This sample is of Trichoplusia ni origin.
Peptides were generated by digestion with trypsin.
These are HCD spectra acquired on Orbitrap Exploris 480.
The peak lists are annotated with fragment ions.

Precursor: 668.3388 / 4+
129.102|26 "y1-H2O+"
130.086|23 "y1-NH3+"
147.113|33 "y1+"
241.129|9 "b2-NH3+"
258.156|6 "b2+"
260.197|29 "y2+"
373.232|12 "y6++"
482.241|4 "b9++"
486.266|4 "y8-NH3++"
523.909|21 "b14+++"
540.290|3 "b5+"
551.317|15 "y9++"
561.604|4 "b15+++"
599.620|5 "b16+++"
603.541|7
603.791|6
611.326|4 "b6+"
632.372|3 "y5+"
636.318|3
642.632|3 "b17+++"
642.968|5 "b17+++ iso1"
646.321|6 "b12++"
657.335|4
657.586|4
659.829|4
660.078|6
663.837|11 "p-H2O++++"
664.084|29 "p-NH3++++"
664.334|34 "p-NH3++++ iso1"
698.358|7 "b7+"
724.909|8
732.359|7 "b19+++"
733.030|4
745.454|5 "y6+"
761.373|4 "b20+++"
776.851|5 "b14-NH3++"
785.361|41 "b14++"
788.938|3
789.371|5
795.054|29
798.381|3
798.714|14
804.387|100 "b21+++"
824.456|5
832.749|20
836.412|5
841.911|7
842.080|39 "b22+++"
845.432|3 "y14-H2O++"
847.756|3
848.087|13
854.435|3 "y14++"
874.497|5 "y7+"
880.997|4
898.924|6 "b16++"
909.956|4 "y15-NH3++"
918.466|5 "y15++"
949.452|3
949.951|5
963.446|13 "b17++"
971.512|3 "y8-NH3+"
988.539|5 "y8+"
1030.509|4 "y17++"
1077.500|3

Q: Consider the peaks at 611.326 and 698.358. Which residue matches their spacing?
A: The distance between the peaks is 87.032, which fits the residue mass of serine (S), 87.032.

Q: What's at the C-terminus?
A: Lysine (K).

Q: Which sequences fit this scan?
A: TRPNAASHQGRDYDLNEIRSELK [99%]

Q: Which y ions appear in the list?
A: y1, y2, y5, y6, y7, y8, y9, y14, y15 and y17.

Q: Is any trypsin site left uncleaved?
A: 2 skipped, after R11 and R19.

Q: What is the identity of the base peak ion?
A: The peak at m/z 804.387 is the ion b21+++, which here means the first 21 residues (TRPNAASHQGRDYDLNEIRSE), charge 3+.

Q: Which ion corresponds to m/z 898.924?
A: That's b16++ at m/z 898.924, in other words the first 16 residues (TRPNAASHQGRDYDLN), charge 2+.